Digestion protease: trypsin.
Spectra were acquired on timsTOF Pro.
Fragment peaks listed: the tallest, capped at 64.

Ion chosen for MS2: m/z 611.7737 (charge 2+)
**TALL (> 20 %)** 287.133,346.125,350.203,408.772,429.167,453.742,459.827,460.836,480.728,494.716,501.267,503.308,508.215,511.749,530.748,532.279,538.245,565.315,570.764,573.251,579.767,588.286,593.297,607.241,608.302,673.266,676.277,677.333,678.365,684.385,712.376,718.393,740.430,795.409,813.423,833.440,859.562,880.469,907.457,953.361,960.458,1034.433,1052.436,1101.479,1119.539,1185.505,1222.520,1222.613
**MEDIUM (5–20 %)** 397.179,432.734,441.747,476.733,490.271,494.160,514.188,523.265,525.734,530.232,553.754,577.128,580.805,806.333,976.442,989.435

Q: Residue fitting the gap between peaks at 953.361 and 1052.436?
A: Spacing 99.075 -> valine (V), residue mass 99.068.

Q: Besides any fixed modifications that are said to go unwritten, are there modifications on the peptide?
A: Yes. The peptide carries the following: oxidation on M9.

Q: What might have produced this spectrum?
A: AVVTHGFTM[+15.9949]DE
Confidence in the match: secure
Other candidates: none in contention

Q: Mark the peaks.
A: y3-CH4SO at 346.125, b9(2+) at 480.728, b5-H2O at 490.271, b10(2+) at 538.245, b6 at 565.315, a7 at 684.385, b7 at 712.376, b8-H2O at 795.409, b8 at 813.423, y8 at 953.361, b9 at 960.458, y9-H2O at 1034.433, y9 at 1052.436